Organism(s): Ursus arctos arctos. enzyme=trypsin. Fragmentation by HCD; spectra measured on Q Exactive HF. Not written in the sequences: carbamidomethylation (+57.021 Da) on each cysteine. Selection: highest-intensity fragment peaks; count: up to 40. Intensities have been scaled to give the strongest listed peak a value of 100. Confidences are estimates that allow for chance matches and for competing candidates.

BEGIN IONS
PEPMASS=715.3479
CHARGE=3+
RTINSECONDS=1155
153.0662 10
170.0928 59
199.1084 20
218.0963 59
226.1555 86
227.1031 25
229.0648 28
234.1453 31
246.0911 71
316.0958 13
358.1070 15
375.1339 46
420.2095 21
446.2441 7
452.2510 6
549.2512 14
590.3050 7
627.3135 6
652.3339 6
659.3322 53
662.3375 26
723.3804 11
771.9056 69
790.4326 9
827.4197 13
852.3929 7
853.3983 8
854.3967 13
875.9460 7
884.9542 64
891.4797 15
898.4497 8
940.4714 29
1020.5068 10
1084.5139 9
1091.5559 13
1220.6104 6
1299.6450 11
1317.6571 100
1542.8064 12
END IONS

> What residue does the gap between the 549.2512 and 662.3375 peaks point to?
A residue mass of 113.0841, that of leucine or isoleucine (L/I), matches the observed gap of 113.0863.

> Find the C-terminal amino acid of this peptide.
The residue is lysine (K).

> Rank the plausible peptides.
DMEPEPKPEAETKLEGESK
Match confidence: probable, 90%

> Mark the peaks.
234.1453 y2 +SK, 420.2095 y4 +GE, 549.2512 y5 +E, 662.3375 y6 +L, 790.4326 y7 +K, 891.4797 y8 +T, 446.2441 y8^2, 1091.5559 y10 +AE, 1220.6104 y11 +E, 1317.6571 y12 +P, 659.3322 y12^2, 723.3804 y13^2 +K, 1542.8064 y14 +P, 771.9056 y14^2, 884.9542 y16^2 +PE, 590.3050 y16^3, 1299.6450 y12-18, 827.4197 y15-18^2, 875.9460 y16-18^2, 940.4714 y17-18^2, 229.0648 b2-18, 358.1070 b3-18, 854.3967 b15-17^2, 199.1084 int EP-28, 226.1555 int PK, 227.1031 int EP, 452.2510 int PEPK, 652.3339 int PKPEAE